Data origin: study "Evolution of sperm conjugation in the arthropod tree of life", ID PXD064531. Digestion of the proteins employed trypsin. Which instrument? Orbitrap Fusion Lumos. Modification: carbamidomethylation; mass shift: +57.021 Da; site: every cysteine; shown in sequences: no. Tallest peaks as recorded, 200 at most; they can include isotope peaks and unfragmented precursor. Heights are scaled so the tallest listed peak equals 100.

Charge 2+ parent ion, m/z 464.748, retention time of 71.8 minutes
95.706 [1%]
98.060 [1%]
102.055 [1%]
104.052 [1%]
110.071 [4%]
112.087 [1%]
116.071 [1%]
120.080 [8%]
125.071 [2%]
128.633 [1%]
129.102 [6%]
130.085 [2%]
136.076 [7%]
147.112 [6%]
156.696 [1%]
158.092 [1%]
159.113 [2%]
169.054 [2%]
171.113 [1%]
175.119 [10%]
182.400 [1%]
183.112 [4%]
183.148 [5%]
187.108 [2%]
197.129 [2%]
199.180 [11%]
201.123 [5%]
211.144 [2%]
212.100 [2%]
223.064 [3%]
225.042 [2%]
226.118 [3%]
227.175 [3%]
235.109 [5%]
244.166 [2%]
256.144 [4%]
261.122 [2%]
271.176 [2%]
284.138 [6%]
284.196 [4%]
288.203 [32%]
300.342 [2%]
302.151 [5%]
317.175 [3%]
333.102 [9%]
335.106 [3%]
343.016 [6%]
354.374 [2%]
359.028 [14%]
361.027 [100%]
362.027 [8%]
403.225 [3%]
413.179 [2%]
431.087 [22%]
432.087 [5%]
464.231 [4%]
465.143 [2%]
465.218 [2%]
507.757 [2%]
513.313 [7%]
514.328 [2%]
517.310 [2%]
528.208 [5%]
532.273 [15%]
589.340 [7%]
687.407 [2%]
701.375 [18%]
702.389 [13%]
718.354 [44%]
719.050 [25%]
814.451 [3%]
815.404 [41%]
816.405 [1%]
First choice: IPWEDLR
P(correct): 0.99
Also possible: -
Mods: none | Molecular formula: C43H65N11O12 | Theoretical neutral mass: 927.4814 Da | Explained intensity: 30% | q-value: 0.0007 | Precursor neutral mass: 927.481 Da
Annotation: 175.12 is y1+ | 288.20 is y2+ | 403.23 is y3+ | 532.27 is y4+ | 718.35 is y5+ | 815.40 is y6+ | 211.14 is b2+ | 158.09 is y1-NH3+ | 271.18 is y2-NH3+ | 183.15 is a2+ | 413.18 is int(PWE) | 528.21 is int(PWED) | 102.06 is Imm-E | 112.09 is Imm-R-NH3 | 816.41 is y6+ M+1